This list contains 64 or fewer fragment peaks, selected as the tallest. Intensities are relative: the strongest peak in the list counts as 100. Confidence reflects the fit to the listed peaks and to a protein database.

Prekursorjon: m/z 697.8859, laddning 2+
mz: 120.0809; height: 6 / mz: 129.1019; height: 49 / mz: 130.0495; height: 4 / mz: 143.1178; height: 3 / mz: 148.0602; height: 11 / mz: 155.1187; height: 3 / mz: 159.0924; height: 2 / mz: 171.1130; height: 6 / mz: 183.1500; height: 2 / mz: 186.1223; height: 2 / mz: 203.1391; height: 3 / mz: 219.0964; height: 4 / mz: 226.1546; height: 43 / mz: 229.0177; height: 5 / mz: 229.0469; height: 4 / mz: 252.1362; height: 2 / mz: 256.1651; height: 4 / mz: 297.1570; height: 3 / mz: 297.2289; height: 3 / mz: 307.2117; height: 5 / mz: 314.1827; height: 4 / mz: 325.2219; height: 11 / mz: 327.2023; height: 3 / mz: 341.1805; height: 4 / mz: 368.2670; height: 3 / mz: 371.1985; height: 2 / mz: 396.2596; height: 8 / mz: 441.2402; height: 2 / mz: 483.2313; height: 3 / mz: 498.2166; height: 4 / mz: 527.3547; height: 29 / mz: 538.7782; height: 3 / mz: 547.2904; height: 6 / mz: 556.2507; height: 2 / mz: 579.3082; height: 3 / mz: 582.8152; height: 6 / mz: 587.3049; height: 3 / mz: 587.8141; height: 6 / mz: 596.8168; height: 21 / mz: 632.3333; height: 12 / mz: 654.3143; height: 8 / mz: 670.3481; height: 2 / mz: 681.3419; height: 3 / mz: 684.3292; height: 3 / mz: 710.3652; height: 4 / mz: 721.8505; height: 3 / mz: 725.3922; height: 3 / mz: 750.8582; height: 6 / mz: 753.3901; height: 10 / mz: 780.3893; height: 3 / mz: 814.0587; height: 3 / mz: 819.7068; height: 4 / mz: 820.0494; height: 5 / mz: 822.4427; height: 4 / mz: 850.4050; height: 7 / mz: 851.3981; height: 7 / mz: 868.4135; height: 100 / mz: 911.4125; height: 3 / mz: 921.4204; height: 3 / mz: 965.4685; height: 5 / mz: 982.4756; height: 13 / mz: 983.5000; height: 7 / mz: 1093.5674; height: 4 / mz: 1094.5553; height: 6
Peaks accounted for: 203.1391: y2 +AL, 527.3547: y5 +PKV, 186.1223: b2 +KG, 314.1827: b3 +Q, 371.1985: b4 +G, 654.3143: b7 +PGE, 753.3901: b8 +V, 868.4135: b9 +D, 965.4685: b10 +P, 483.2313: b10++, 1093.5674: b11 +K, 547.2904: b11++, 596.8168: b12++ +V, 632.3333: b13++ +A, 297.1570: b3-NH3, 850.4050: b9-H2O, 851.3981: b9-NH3, 538.7782: b11-NH3++, 587.8141: b12-H2O++, 725.3922: a8, 143.1178: VA-CO internal, 171.1130: VA internal, 226.1546: PK internal, 325.2219: PKV internal, 341.1805: DPK internal, 396.2596: PKVA internal, 498.2166: PGEVD internal
Peptide call: KGQGPGEVDPKVAL
P(correct): 99%
Chemical formula: C61H103N17O20
Calculated monoisotopic mass: 1393.7565 Da
Share of listed intensity explained: 61%
Protein match: NADH dehydrogenase [ubiquinone] 1 beta subcomplex subunit 7 (NDUFB7, P17568)
Location: 124-137
Measured neutral mass: 1393.757 Da
Residues whose order the peaks leave open: K1-G2, P5-E7

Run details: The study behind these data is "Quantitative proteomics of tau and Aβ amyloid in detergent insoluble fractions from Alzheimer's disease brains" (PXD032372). Biological source: Homo sapiens. The sample: material: frontal cortex; clinical group: Alzheimer's disease. The proteins underwent Lys-N digestion. Fragment spectra were generated by HCD and measured on Orbitrap Eclipse.